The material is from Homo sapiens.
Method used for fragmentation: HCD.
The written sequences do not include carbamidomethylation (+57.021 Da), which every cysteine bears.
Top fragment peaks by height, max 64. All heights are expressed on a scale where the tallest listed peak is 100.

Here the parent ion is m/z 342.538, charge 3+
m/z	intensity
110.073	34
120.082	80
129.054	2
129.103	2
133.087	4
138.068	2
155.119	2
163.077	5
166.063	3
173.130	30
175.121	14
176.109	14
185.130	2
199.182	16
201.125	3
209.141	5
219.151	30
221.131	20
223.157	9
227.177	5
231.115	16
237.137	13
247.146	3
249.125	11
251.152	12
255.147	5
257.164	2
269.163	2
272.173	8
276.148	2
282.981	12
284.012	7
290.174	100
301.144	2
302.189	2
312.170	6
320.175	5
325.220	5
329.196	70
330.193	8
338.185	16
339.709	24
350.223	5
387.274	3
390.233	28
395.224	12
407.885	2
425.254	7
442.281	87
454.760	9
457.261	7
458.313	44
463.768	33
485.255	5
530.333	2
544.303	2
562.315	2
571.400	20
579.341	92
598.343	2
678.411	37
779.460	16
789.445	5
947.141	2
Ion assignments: [(290.17, "y5^2"), (579.34, "y5"), (442.28, "y4"), (120.08, "imm. F"), (329.20, "y3"), (678.41, "y6"), (110.07, "imm. H"), (463.77, "y8^2"), (219.15, "a2"), (173.13, "TV-CO internal"), (390.23, "y7^2"), (339.71, "y6^2"), (221.13, "FT-CO internal"), (338.19, "TVH internal"), (779.46, "y7"), (231.12, "FT-H2O internal"), (175.12, "y1"), (237.14, "VH internal"), (251.15, "HL internal"), (249.13, "FT internal"), (454.76, "y8-H2O^2"), (223.16, "HL-CO internal"), (272.17, "y2"), (425.25, "y4-NH3"), (312.17, "y3-NH3"), (485.26, "FTVH internal"), (320.18, "TVH-H2O internal"), (255.15, "y2-NH3"), (209.14, "VH-CO internal"), (350.22, "VHL internal"), (201.13, "TV internal"), (247.15, "b2"), (562.32, "y5-NH3")]
Sequences that fit:
#1 VFTVHLGPR	almost certain
Mods: none | Molecular formula: C48H76N14O11 | Intensity explained: 81% | Organism: Homo sapiens | Observed mass: 1024.592 Da